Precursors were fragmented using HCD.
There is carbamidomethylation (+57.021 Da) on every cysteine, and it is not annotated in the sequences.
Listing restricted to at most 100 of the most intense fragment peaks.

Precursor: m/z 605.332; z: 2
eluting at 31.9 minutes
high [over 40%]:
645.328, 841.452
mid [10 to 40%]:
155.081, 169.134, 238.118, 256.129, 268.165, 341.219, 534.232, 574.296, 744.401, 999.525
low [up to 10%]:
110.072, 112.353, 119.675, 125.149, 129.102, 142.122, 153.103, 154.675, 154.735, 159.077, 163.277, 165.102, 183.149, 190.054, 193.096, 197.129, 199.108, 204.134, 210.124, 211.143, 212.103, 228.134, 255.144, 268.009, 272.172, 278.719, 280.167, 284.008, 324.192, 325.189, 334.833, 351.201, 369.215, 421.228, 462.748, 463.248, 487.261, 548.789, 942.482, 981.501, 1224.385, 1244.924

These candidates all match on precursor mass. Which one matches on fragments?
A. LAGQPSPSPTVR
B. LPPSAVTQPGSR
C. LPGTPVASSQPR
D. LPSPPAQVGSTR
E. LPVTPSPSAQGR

C fits best. How many b and y ions does each candidate match? 1 for A, 5 for B, 12 for C, 3 for D and 3 for E.

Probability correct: 0.99
Marked peaks:
m/z 272.172: y2
m/z 487.261: y4
m/z 574.296: y5
m/z 645.328: y6
m/z 744.401: y7
m/z 841.452: y8
m/z 421.228: y8++
m/z 999.525: y10
m/z 548.789: y11++
m/z 211.143: b2
m/z 268.165: b3
m/z 369.215: b4
m/z 255.144: y2-NH3
m/z 462.748: y9-H2O++
m/z 981.501: y10-H2O
m/z 351.201: b4-H2O
m/z 183.149: a2
m/z 341.219: a4
m/z 155.081: int PG
m/z 159.077: int GT
m/z 169.134: int PV-CO
m/z 197.129: int PV
m/z 199.108: int TP
m/z 238.118: int PGT-H2O
m/z 256.129: int PGT